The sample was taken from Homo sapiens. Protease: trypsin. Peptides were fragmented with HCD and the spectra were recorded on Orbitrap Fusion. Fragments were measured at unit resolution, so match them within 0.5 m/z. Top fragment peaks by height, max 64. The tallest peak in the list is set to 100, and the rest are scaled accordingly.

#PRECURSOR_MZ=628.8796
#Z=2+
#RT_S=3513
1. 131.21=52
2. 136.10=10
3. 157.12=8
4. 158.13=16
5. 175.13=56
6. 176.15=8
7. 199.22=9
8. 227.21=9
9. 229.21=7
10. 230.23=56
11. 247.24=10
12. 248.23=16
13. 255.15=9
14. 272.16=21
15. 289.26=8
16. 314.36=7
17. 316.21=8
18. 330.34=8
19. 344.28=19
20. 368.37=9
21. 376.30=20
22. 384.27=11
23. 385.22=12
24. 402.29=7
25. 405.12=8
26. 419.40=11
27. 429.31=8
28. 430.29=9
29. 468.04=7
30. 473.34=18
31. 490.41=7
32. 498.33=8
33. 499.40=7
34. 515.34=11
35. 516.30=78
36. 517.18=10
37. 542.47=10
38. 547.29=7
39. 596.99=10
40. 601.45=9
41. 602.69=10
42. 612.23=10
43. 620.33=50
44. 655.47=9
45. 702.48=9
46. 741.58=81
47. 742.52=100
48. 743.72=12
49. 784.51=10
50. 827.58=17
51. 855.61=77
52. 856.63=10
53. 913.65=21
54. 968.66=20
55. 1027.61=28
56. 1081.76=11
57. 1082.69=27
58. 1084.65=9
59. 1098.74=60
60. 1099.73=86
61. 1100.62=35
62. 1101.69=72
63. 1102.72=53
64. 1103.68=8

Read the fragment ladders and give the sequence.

A neutral mass of 1255.745 Da follows from the precursor at m/z 628.8796 with charge 2+.

y ions in order from the C-terminus, measured from water plus a proton (19.018):
y1 175.13: +156.11 = R
y2 289.26: +114.13 = N
y3 402.29: +113.03 = L/I
y4 515.34: +113.05 = L/I
y6 741.58: +226.24 = possibly E + P, or L/I + L/I (order not shown)
y7 856.63: +115.05 = D
y8 913.65: +57.02 = G
From the final y ion to the whole peptide (MH+): 343.10 = N with the terminal +229.16

b-ion series, N-terminus onward, starting at 1.007 (a proton):
b1 344.28: +343.27 = N with the terminal +229.16
b3 516.30: +172.02 = possibly A + T, or D + G (order not shown)
b5 742.52: +226.22 = possibly E + P, or L/I + L/I (order not shown)
b6 855.61: +113.09 = L/I
b7 968.66: +113.05 = L/I
b8 1082.69: +114.03 = N
Final b -> MH+ less water: 156.05 = R

From these steps alone: [TMT6plex]-NGD[226.22]LLNR. Each L may be isoleucine.

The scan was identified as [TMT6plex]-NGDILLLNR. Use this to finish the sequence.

226.22: IL, 226.168 by calculation
Calculated mass 1255.745 Da; observed 1255.745 Da.

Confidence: 99%
Ions assigned:
mz,ion
175.13,y1
289.26,y2
402.29,y3
515.34,y4
741.58,y6
856.63,y7
913.65,y8
344.28,b1
516.30,b3
742.52,b5
855.61,b6
968.66,b7
1082.69,b8
157.12,y1-H2O
158.13,y1-NH3
272.16,y2-NH3
385.22,y3-NH3
316.21,a1
601.45,a4
827.58,a6
384.27,b2-NH3 or y3-H2O
620.33,prec-H2O^2+
517.18,b3 M+1